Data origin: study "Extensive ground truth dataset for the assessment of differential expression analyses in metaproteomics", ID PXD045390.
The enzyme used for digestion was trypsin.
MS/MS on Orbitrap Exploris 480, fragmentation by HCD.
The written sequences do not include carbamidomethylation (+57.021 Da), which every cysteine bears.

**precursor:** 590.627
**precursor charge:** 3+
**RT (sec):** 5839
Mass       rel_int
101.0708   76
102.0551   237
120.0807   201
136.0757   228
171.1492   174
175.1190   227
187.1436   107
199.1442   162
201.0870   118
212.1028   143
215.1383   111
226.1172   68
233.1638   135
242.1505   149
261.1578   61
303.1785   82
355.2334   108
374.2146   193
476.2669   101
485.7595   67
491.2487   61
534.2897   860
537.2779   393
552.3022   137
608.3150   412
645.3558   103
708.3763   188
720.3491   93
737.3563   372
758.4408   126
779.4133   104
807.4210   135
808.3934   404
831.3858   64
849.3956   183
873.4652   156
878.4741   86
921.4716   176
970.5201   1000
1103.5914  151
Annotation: 175.1190 is y1 +R, 303.1785 is y2 +Q, 374.2146 is y3 +A, 537.2779 is y4 +Y, 608.3150 is y5 +A, 737.3563 is y6 +E, 808.3934 is y7 +A, 921.4716 is y8 +L, 215.1383 is b2 +LT, 491.2487 is b4 +FE, 720.3491 is b6 +TQ, 849.3956 is b7 +E, 831.3858 is b7-H2O, 187.1436 is a2, 201.0870 is internal AE, 101.0708 is imm. Q, 102.0551 is imm. E, 120.0807 is imm. F, 136.0757 is imm. Y
Proposed peptides:
#1 LTFETQELAEAYAQR | 0.99
Modifications: none | Molecular formula: C78H120N20O27 | Calculated monoisotopic mass: 1768.8632 Da | Explained intensity: 47% | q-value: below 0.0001
Likely co-fragmented peptide: GGPPDLEDIIR [z=2] - 212.1028 is b3, 645.3558 is y5, 758.4408 is y6, 873.4652 is y7, 970.5201 is y8